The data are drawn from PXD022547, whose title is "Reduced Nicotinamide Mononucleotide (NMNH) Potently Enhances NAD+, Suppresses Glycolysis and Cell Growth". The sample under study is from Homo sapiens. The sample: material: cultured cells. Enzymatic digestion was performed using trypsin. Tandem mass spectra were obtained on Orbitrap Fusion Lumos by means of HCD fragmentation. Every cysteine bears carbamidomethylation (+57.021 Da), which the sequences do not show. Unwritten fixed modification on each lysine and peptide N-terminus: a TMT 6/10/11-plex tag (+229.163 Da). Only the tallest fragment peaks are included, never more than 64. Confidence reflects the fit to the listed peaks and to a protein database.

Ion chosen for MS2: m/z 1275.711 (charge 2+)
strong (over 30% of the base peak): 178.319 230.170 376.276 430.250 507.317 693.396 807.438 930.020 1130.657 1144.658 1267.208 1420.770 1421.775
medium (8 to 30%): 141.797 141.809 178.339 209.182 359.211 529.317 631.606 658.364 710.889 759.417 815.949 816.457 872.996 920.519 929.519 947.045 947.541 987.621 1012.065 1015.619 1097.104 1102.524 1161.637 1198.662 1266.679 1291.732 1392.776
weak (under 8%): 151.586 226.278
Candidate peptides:
  EAVEKEFEPLLNWMK (99%)
Backbone bonds with an ion: 14 of 14; Organism: Homo sapiens
Explained peaks: [(230.170, "whole tag"), (359.211, "b1"), (376.276, "y1"), (430.250, "b2"), (507.317, "y2"), (529.317, "b3"), (658.364, "b4"), (693.396, "y3"), (710.889, "b8(2+)"), (759.417, "b9(2+)"), (807.438, "y4"), (815.949, "b10(2+)"), (816.457, "b10(2+)+i"), (920.519, "y5"), (929.519, "b12(2+)"), (930.020, "b12(2+)+i"), (947.045, "y11(2+)"), (987.621, "a5"), (1015.619, "b5"), (1130.657, "y7"), (1144.658, "b6"), (1267.208, "parent-NH3(2+)"), (1291.732, "b7"), (1392.776, "a8"), (1420.770, "b8"), (1421.775, "b8+i")]